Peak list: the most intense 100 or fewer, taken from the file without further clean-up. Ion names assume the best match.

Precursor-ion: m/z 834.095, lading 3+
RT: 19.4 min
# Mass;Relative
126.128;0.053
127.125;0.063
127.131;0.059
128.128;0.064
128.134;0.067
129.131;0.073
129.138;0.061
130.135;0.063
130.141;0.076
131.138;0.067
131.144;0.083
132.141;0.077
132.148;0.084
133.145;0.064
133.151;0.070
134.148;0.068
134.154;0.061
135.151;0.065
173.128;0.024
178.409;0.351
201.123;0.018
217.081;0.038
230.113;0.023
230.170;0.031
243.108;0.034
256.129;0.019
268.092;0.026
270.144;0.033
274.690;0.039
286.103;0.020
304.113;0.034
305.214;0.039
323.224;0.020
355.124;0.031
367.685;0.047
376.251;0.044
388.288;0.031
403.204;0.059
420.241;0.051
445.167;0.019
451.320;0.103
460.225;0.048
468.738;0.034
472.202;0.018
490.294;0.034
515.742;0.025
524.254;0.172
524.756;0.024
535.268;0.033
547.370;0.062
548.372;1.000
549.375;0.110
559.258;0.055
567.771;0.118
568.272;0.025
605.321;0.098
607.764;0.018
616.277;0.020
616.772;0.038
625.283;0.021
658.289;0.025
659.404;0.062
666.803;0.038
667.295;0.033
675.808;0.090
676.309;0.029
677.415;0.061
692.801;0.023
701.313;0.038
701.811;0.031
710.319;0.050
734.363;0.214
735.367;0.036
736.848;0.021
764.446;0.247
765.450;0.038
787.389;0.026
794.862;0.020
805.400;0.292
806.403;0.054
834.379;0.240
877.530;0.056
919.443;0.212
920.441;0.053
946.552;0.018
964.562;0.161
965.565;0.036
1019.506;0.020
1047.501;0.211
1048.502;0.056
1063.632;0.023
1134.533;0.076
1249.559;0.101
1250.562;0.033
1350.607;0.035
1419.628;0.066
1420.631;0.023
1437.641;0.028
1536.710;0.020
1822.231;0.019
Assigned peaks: 126.128 is tag reporter; 127.125 is tag reporter; 127.131 is tag reporter; 128.128 is tag reporter; 128.134 is tag reporter; 129.131 is tag reporter; 129.138 is tag reporter; 130.135 is tag reporter; 130.141 is tag reporter; 131.138 is tag reporter; 131.144 is tag reporter; 132.141 is tag reporter; 132.148 is tag reporter; 133.145 is tag reporter; 133.151 is tag reporter; 134.148 is tag reporter; 134.154 is tag reporter; 135.151 is tag reporter; 173.128 is internal-SL-CO; 201.123 is internal-SL; 217.081 is internal-DT; 243.108 is internal-NQ; 274.690 is y_2++; 286.103 is internal-SDT-H2O; 304.113 is internal-SDT; 305.214 is cleaved tag; 376.251 is b_1; 445.167 is internal-NQSD; 451.320 is y_1; 490.294 is b_2; 548.372 is y_2; 549.375 is y_2 isotope; 605.321 is b_3; 659.404 is y_3-H2O; 677.415 is y_3; 734.363 is b_4; 735.367 is b_4 isotope; 764.446 is y_4; 765.450 is y_4 isotope; 787.389 is b_5-H2O; 805.400 is b_5; 806.403 is b_5 isotope; 877.530 is y_5; 919.443 is b_6; 920.441 is b_6 isotope; 946.552 is y_6-H2O; 964.562 is y_6; 965.565 is y_6 isotope; 1019.506 is a_7; 1047.501 is b_7; 1048.502 is b_7 isotope; 1063.632 is y_7; 1134.533 is b_8; 1249.559 is b_9; 1250.562 is b_9 isotope; 1350.607 is b_10; 1419.628 is b_11-H2O; 1420.631 is b_11-H2O isotope; 1437.641 is b_11; 1536.710 is b_12
Hits: {"[+304.2071]-ANDEANQSDTSVSLSEPK[+304.2071]": "99%"}
Mods: a TMTpro tag on the N-terminus and a TMTpro tag on K18
Bond coverage: 17 of 17
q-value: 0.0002
Observed mass: 2499.263 Da

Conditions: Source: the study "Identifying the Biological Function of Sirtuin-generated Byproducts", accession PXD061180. The sample originates from Homo sapiens. Sample conditions: strain: HCT116; material: cell lysate; extract: soluble fraction after 48-58 °C heat gradient; multiplexed treatments: water control, O-acetyl-ADP-ribose, ADP-ribose, nicotinamide, NAD, AMP (1 mM each). Proteins were digested with trypsin. Tandem mass spectra were obtained on Orbitrap Fusion Lumos by means of HCD fragmentation.